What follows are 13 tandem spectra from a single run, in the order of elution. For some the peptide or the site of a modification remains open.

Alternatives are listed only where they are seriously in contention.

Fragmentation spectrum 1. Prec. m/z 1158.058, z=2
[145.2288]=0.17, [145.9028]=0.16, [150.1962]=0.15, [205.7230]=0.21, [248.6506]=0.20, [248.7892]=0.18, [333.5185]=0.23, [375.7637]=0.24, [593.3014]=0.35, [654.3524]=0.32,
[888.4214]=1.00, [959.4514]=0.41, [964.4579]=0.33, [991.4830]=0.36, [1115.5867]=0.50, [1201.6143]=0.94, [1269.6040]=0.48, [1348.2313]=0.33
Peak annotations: y7 (888.4214) | y8 +A (959.4514) | b5 (593.3014)
Top candidate: IVEHNTAQAIYDAPQHDYTK selected as M+1 (confidence 0.60)

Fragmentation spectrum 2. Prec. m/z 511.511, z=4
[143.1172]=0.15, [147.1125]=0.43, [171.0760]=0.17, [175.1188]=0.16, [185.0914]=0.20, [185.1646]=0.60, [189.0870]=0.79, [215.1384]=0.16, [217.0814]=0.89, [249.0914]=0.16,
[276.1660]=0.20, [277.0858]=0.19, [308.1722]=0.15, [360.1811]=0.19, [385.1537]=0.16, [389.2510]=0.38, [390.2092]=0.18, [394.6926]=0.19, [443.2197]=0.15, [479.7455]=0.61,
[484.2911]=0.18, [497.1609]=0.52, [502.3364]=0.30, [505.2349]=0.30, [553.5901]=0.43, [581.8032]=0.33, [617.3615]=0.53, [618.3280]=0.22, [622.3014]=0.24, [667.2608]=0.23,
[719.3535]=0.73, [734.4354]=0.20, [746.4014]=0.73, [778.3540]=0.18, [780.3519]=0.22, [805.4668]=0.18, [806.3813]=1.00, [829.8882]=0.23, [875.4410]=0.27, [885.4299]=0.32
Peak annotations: y1 +K (147.1125) | y4 +HSI (484.2911) | y6 +HI (734.4354) | y7 +A (805.4668) | y10++ +PEM (581.8032) | y14++ (829.8882) | y14+++ (553.5901) | a2 (185.1646)
Top candidate: VIAVHEDDPEMAHIHSIK selected as M+2 (confidence 0.85)

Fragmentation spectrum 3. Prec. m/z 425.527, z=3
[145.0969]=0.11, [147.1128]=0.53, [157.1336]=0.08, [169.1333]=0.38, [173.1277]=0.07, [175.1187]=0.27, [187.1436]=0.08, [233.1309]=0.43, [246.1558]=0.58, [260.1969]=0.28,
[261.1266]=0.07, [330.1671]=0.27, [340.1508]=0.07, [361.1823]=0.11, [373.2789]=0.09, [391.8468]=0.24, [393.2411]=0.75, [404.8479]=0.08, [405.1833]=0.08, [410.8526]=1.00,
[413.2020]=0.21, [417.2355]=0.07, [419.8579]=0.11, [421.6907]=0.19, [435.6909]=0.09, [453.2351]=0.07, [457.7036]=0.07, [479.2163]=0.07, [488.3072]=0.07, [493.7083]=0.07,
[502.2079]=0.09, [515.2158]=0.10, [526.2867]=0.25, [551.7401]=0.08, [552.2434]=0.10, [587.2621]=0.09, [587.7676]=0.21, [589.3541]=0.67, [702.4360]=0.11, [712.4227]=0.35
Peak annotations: y1 +R (175.1187) | y2 +A (246.1558) | y3 +D (361.1823) | y9++ (502.2079) | y10++ +V (551.7401) | y11++ +A (587.2621) | y11+++ (391.8468) | a2 (145.0969) | y10++ M+1 (552.2434)
Top candidate: TAVSFLGAEDAR and a calcium ion in place of two protons (+37.947 Da), position not fixed by the fragments (confidence 0.90)

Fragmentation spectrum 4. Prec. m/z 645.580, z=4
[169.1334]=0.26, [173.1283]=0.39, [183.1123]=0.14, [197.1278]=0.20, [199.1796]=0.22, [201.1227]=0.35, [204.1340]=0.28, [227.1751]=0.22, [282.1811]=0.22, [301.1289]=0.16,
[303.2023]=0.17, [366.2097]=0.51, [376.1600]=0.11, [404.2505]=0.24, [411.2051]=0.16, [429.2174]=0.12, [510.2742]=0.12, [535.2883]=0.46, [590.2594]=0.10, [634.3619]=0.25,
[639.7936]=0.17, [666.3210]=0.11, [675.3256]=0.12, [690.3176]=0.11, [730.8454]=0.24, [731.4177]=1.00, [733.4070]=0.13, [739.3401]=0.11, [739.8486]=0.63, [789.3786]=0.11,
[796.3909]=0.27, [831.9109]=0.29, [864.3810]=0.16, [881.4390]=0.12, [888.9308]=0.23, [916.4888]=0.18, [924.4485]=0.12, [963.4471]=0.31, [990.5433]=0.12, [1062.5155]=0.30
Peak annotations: y2 +GK (204.1340) | y3 +V (303.2023) | y4 +T (404.2505) | y5 +M (535.2883) | y6 +V (634.3619) | y7 +P (731.4177) | y7++ (366.2097) | y9 +NA (916.4888) | b2 +VT (201.1227) | b12++ (675.3256) | b13++ +E (739.8486) | b14++ +I (796.3909) | b15++ +A (831.9109) | b16++ +N (888.9308) | b17++ +A (924.4485) | b2-H2O (183.1123) | b3-H2O (282.1811) | b12-H2O++ (666.3210) | b13-H2O++ (730.8454) | a2 (173.1283) | int PV-CO (169.1334) | int PV (197.1278) | int PVMT (429.2174)
Top candidate: VTVVEDHPFHSTEIANAPVMTVGK selected as M+1 (confidence 0.99)

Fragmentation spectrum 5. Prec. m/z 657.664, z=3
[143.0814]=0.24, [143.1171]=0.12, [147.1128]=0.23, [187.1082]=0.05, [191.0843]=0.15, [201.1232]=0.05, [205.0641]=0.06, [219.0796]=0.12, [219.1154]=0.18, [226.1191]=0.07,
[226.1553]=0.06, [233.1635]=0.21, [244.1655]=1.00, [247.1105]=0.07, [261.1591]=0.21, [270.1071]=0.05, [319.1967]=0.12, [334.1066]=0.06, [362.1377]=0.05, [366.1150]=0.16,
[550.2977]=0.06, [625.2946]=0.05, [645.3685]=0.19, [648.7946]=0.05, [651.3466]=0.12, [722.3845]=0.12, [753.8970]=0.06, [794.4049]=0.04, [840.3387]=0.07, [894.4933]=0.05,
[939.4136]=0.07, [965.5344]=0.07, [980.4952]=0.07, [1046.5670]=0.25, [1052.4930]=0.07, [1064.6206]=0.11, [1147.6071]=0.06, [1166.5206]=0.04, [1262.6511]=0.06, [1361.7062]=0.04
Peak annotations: y1 +K (147.1128) | y2 +P (244.1655) | y8 (894.4933) | y9 +A (965.5344) | y10 +V (1064.6206) | y12++ +PQ (645.3685) | b2 +SM (219.0796) | b3 +M[Oxidation] (366.1150) | y2-H2O (226.1553) | b12-H2O++ (648.7946) | a2 (191.0843) | int M[Oxidation]V-CO (219.1154) | int PQ (226.1191) | int M[Oxidation]V (247.1105) | int M[Oxidation]VD (362.1377)
Top candidate: SMM[Oxidation]VDTPQVATHLLADPK selected as M+1 (confidence 0.85)

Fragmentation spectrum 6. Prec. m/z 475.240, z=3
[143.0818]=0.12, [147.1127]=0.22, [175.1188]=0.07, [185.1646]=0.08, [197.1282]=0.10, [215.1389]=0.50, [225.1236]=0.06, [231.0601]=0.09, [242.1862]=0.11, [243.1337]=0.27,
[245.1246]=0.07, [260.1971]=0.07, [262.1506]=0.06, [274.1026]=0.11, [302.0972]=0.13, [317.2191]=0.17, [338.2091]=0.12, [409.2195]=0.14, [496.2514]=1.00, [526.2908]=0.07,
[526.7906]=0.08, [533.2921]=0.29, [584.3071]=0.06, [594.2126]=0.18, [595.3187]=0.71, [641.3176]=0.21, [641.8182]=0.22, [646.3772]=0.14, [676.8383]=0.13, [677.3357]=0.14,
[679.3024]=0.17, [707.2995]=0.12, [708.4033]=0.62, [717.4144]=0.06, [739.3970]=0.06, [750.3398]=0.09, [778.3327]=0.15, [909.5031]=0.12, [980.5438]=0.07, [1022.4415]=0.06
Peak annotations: no ion series assigned
Top candidate: unassigned

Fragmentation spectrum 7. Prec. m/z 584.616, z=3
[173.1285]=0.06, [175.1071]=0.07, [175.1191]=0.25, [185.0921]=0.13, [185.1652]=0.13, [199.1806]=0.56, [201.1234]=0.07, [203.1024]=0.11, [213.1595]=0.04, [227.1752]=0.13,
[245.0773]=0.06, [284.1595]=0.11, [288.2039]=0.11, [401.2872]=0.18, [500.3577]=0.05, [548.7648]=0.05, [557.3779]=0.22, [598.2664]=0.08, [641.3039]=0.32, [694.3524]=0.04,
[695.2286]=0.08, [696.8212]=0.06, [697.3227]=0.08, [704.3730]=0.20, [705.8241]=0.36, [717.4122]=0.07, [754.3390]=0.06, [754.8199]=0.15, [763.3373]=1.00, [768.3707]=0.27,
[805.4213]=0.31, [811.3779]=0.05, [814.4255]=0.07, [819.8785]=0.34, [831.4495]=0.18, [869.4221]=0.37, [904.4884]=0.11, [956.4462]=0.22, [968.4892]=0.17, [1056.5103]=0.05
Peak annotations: y1 +R (175.1191) | y2 +L (288.2039) | y3 +L (401.2872) | y4 +V (500.3577) | y5 +G (557.3779) | y6 +C[Carbamidomethyl] (717.4122) | y7 +N (831.4495) | y10++ +AGD[Cation:Na] (548.7648) | y12++ +GQ (641.3039) | y13++ +E (705.8241) | y14++ +D (763.3373) | y15++ +L (819.8785) | b2 +LL (227.1752) | y7-NH3 (814.4255) | y13-H2O++ (696.8212) | y14-H2O++ (754.3390) | y14-NH3++ (754.8199) | y15-NH3++ (811.3779) | a2 (199.1806) | int VL-CO (185.1652) | int VL (213.1595) | int DE (245.0773) | y13-H2O++ M+1 (697.3227)
Top candidate: LLDEGQAGDNC[Carbamidomethyl]GVLLR with a sodium ion in place of a proton (+21.982 Da); the site is not settled (confidence 0.90)

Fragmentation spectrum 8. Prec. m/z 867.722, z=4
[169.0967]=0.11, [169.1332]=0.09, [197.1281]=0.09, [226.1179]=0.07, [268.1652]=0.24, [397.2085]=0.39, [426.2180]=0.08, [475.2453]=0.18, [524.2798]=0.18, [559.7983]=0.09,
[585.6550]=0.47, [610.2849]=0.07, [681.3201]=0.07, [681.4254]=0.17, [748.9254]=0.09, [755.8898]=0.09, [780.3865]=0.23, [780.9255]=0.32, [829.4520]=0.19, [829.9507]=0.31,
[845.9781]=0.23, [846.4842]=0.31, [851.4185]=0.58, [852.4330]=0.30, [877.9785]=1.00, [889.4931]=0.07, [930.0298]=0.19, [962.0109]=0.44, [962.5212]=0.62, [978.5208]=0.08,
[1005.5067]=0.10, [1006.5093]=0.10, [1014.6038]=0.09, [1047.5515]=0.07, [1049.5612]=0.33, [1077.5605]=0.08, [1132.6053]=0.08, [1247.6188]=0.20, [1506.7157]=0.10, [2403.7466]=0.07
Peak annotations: y7 (681.4254) | y15++ (780.9255) | y16++ +P (829.4520) | y17++ +P (877.9785) | y17+++ (585.6550) | b11 (978.5208) | b12 +A (1049.5612) | y15-CH4SO++ (748.9254) | y17-CH4SO++ (845.9781) | int PGA (226.1179) | int VAP (268.1652) | int PVAE (397.2085) | y16++ M+1 (829.9507) | y17-CH4SO++ M+1 (846.4842)
Top candidate: VVPGAPASEAVAPVAEVPAPPPPKPEPSM[Oxidation]PPAAVVK selected as M+1 (confidence 0.60)

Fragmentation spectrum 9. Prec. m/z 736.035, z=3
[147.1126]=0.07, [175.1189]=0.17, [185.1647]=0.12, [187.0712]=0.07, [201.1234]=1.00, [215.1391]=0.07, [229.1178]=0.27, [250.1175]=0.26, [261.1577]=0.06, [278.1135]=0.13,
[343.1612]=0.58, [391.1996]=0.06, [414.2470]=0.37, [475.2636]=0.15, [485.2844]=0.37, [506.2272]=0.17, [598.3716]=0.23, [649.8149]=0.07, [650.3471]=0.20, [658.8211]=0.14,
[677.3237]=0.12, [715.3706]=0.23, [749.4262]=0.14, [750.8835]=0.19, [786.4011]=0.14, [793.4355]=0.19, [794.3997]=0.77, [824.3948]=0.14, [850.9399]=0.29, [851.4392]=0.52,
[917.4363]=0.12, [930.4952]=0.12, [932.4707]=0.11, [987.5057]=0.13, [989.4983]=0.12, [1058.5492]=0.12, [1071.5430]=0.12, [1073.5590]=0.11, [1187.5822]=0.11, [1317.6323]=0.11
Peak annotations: y1 +K (147.1126) | y3 +GG (261.1577) | y6 +FLE (650.3471) | y7 +V (749.4262) | a2 (185.1647)
Top candidate: VIQNN[Deamidated]DELTGEEIVFLEGGK selected as M+1 (confidence 0.30); VIQN[Deamidated]NDELTGEEIVFLEGGK selected as M+1 (confidence 0.25)

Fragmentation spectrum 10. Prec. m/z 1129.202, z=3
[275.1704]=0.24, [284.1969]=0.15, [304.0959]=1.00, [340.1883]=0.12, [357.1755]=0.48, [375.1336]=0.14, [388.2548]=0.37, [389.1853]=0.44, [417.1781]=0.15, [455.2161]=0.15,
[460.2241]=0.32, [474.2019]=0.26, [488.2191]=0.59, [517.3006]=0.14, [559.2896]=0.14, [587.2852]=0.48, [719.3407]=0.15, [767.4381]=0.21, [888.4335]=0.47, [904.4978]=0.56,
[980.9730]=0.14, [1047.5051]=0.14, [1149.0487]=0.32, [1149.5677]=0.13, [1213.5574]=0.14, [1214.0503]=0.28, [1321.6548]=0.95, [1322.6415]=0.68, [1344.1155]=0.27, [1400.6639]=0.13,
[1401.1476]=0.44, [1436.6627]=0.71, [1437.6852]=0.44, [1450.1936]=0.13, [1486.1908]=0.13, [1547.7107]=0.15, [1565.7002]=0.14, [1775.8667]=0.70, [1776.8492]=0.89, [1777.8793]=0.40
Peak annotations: y3 +GAK (275.1704) | y4 +L (388.2548) | y5 +E (517.3006) | y7 +HL (767.4381) | y8 +H (904.4978) | y13 (1321.6548) | y14 +N[Deamidated] (1436.6627) | y15 +E (1565.7002) | y17 +PL (1775.8667) | y17++ (888.4335) | y20++ +GGA (980.9730) | b3 +MGD (304.0959) | b4 +I (417.1781) | b5 +A (488.2191) | b6 +V (587.2852) | y15-H2O (1547.7107) | a4 (389.1853) | a5 (460.2241) | a6 (559.2896) | int IAV (284.1969) | int PLE (340.1883) | int GDIA (357.1755) | int PLEN[Deamidated] (455.2161)
Top candidate: MGDIAVINFEGFMGGAPLEN[Deamidated]GSGTDHHLELGAK (confidence 0.85)

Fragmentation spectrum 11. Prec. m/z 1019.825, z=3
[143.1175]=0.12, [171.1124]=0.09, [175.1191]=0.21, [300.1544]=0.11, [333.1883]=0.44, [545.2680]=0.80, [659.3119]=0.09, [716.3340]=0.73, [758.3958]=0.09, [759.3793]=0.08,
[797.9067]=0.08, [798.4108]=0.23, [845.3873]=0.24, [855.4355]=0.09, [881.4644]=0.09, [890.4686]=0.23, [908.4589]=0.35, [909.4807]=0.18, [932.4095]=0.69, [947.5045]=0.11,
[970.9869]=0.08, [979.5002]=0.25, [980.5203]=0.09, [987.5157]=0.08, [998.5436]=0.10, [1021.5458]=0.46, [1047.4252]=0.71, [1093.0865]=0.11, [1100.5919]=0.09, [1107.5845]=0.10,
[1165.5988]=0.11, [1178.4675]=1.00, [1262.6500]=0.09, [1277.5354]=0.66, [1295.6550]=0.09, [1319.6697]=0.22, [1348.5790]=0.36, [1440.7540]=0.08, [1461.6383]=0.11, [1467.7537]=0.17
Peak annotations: y1 +R (175.1191) | y3 +SA (333.1883) | y5 +PD (545.2680) | y6 +N (659.3119) | y7 +G (716.3340) | y8 +E (845.3873) | y9 +S (932.4095) | y10 +D (1047.4252) | y11 +M (1178.4675) | y12 +V (1277.5354) | y13 +A (1348.5790) | y14 +L (1461.6383) | b2 +GL (171.1124) | b3 +E (300.1544) | b9 (908.4589) | b10 +I (1021.5458) | b13 +PGS (1262.6500) | b14 +G (1319.6697) | b16++ +FQ (797.9067) | b9-H2O (890.4686) | b11-H2O (1100.5919) | b18-NH3++ (881.4644) | a2 (143.1175) | b16++ M+1 (798.4108)
Top candidate: GLEMGLGLHIPGSGFQLAVMDSEGNPDSAR selected as M+2 (confidence 0.90); GLEMGLGLHIPGSGFQ[Deamidated]LAVMDSEGNPDSAR selected as M+1 (confidence 0.05)
The 1 Da shift has two readings: isotope or deamidation.

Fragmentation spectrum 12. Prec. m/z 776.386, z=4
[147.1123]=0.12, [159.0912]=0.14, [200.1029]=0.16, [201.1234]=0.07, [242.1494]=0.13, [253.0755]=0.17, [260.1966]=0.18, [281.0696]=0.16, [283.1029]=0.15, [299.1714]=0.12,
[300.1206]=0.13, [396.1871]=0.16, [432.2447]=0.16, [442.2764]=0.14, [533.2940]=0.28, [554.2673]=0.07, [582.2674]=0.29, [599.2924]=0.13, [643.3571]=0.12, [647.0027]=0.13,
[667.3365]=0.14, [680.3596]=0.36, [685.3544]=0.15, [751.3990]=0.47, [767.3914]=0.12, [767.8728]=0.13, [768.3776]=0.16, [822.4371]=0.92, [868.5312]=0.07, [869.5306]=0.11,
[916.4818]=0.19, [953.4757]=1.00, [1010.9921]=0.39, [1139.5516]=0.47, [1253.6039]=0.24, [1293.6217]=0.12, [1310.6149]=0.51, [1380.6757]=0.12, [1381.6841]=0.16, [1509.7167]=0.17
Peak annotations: y1 +K (147.1123) | y5 (643.3571) | y8 +AMA (916.4818) | y11 +ETF (1293.6217) | y12 +S (1380.6757) | y13 +E (1509.7167) | y18++ (1010.9921) | b6 (685.3544) | b13 (1381.6841) | y17-H2O++ (953.4757) | b5-H2O (554.2673) | b6-H2O (667.3365) | b7-NH3 (767.3914) | int VAQ (299.1714) | int PDS (300.1206) | W immonium (159.0912)
Top candidate: ETVNQLVAQVPDSVIESETFAMAGRPWK (confidence 0.90)

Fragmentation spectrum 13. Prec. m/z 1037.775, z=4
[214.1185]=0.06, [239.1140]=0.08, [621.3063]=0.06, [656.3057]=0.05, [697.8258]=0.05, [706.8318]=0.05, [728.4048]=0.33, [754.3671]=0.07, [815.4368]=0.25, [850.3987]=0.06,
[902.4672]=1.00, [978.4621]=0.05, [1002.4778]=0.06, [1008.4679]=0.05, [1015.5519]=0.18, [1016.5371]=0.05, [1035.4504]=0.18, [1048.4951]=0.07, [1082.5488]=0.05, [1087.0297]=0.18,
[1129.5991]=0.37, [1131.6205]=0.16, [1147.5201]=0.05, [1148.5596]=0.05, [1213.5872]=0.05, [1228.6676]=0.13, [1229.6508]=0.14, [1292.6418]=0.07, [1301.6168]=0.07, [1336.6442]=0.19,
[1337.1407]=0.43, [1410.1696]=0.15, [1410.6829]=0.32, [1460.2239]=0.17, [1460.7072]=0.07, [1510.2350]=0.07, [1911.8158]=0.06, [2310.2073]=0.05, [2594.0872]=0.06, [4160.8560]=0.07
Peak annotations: y7 (728.4048) | y8 +S (815.4368) | y9 +S (902.4672) | y10 +I (1015.5519) | y11 +N (1129.5991) | y12 +V (1228.6676) | b2 +HT (239.1140) | b10 (1035.4504) | b12++ +YL (656.3057) | b13++ +T (706.8318) | b24++ (1336.6442) | b25++ +F (1410.1696) | b13-H2O++ (697.8258) | b14-H2O++ (754.3671) | int VN (214.1185) | b24++ M+1 (1337.1407) | b25++ M+1 (1410.6829)
Top candidate: HTPNNDAVADYLTLVDQFRPFADAFVVNISSPNTAGLR selected as M+2 (confidence 0.80); HTPNNDAVADYLTLVDQ[Deamidated]FRPFADAFVVNISSPNTAGLR selected as M+1 (confidence 0.10)
The 1 Da shift has two readings: isotope or deamidation.

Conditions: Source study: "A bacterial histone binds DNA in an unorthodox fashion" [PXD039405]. Conditions of this sample: organism: Bdellovibrio bacteriovorus; material: cells; extract: whole cell extract; method: Q Exactive, HCD, 120 min gradient. Cleavage enzyme: trypsin. The experiment used HCD for fragmentation.